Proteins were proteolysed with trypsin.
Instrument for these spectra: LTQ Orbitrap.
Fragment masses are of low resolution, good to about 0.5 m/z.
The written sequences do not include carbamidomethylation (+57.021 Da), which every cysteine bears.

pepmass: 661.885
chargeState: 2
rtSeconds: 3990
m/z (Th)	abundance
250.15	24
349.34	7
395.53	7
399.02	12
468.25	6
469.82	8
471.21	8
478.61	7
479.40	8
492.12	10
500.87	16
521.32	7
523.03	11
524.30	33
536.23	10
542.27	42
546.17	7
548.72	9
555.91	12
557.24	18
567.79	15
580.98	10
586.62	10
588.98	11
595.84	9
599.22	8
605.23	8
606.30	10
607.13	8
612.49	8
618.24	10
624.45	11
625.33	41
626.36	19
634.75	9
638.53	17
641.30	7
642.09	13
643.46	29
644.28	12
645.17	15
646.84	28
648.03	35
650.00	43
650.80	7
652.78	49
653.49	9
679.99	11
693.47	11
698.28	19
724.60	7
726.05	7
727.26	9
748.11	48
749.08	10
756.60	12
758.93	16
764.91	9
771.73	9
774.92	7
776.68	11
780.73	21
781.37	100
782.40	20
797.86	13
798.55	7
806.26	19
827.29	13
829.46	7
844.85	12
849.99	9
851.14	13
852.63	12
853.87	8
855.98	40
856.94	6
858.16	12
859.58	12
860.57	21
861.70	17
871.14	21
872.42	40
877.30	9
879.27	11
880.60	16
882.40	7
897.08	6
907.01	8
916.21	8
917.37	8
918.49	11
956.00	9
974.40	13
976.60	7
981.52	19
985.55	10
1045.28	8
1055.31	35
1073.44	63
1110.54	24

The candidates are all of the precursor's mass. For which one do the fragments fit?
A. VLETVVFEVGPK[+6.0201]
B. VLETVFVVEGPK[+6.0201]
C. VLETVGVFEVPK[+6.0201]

Candidate C, VLETVGVFEVPK[+6.0201].

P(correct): 0.99
Assignments:
250.15,y2
349.34,y3
524.30,b5-H2O
542.27,b5
555.91,y10++
599.22,b6
612.49,y11++
625.33,y5
626.36,y5 13C
652.78,parent-H2O++
698.28,b7
781.37,y7
782.40,y7 13C
880.60,y8
974.40,b9
981.52,y9
1073.44,b10
1110.54,y10